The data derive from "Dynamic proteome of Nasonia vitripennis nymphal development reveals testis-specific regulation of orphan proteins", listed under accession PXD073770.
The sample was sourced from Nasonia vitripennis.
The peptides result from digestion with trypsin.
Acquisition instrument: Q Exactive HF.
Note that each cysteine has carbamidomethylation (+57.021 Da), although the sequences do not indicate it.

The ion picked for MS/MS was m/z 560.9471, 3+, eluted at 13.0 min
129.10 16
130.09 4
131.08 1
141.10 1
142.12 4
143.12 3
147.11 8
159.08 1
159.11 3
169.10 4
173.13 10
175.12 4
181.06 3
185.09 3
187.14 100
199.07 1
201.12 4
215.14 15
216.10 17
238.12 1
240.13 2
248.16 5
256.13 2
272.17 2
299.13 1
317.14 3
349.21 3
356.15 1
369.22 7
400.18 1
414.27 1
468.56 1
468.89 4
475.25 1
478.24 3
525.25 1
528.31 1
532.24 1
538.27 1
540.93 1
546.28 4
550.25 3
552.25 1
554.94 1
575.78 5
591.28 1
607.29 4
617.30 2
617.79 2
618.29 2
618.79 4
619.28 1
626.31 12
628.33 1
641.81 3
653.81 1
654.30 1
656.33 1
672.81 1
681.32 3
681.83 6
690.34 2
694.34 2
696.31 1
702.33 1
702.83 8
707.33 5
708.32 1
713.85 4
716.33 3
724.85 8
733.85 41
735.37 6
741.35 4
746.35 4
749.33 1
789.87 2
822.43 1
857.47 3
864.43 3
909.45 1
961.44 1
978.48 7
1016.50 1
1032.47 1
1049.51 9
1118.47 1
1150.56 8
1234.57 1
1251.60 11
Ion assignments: 147.11 [y1], 248.16 [y2], 349.21 [y3], 607.29 [y5], 864.43 [y7], 978.48 [y8], 1049.51 [y9], 525.25 [y9^2], 1150.56 [y10], 575.78 [y10^2], 1251.60 [y11], 626.31 [y11^2], 690.34 [y12^2], 733.85 [y13^2], 215.14 [b2], 129.10 [y1-H2O], 130.09 [y1-NH3], 961.44 [y8-NH3], 1032.47 [y9-NH3], 1234.57 [y11-NH3], 617.30 [y11-H2O^2], 617.79 [y11-NH3^2], 681.83 [y12-NH3^2], 724.85 [y13-H2O^2], 187.14 [a2], 554.94 [p-H2O^3], 173.13 [int. IS-CO], 201.12 [int. IS], 216.10 [int. SQ], 299.13 [int. SQT-H2O], 317.14 [int. SQT]
Assignment: TISQTTANEKEETTK - firm, 99%
Calculated mass: 1679.8214 Da
Precursor mass error: -1.1 ppm
Share of listed intensity explained: 69%
Observed mass: 1679.819 Da